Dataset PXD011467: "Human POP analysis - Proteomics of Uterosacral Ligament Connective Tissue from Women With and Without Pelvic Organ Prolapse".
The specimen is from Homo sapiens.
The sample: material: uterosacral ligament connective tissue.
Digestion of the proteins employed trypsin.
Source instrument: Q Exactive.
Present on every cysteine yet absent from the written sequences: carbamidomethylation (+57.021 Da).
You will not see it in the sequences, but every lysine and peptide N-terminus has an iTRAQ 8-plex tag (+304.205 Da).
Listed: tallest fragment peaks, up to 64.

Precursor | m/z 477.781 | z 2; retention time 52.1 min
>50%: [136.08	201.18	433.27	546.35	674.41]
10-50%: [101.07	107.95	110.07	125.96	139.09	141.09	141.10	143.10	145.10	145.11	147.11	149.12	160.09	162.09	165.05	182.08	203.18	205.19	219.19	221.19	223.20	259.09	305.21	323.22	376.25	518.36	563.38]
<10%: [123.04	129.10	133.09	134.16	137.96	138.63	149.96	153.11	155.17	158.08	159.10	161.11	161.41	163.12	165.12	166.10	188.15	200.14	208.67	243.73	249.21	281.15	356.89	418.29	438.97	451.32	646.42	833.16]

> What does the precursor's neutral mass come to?
Mass (neutral) 953.547 Da, computed as (m/z − 1.00728) × 2.

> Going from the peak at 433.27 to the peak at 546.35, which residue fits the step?
Observed difference: 113.08. Matching residue: leucine or isoleucine (L/I). Residue mass: 113.08.

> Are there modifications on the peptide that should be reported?
No.

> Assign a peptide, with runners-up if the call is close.
AGLGAVY
Conf.: strong, 90%

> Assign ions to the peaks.
433.27 b2, 546.35 b3, 674.41 b5, 136.08 imm Y, 376.25 b1, 182.08 y1, 518.36 a3, 305.21 tag ion, 281.15 y2

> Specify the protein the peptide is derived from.
Hemicentin-2 (HMCN2, Q8NDA2), residues 5036 to 5042 (shared; other genes: 1).